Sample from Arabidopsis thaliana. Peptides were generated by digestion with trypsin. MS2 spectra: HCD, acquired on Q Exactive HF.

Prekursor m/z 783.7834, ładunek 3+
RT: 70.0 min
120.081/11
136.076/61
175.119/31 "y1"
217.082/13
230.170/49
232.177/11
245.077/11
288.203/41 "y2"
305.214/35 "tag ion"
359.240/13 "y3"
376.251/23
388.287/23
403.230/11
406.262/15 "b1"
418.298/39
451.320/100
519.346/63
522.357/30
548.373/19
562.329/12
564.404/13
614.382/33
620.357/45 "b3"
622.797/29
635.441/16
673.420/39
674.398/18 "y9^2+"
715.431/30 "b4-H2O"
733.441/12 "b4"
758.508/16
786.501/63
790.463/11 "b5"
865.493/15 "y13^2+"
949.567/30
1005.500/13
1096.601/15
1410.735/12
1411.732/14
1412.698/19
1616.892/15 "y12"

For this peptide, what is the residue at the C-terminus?
R, arginine.

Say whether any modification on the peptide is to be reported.
Yes, the peptide has a TMTpro tag on the N-terminus and a TMTpro tag on K11.

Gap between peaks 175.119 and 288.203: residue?
Taking the difference yields 113.084, in agreement with leucine or isoleucine (L/I), residue mass 113.084.

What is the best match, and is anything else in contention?
(tmtpro)-TVDIGPDAENK(tmtpro)IEALR
How sure: 0.99

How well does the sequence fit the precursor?
Error in ppm: +3.7 (calculated m/z 783.7805).

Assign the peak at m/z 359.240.
The ion at m/z 359.240 is y3, corresponding to the last 3 residues (ALR), charge 1+.

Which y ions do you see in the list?
y1, y2, y3, y9, y12 and y13.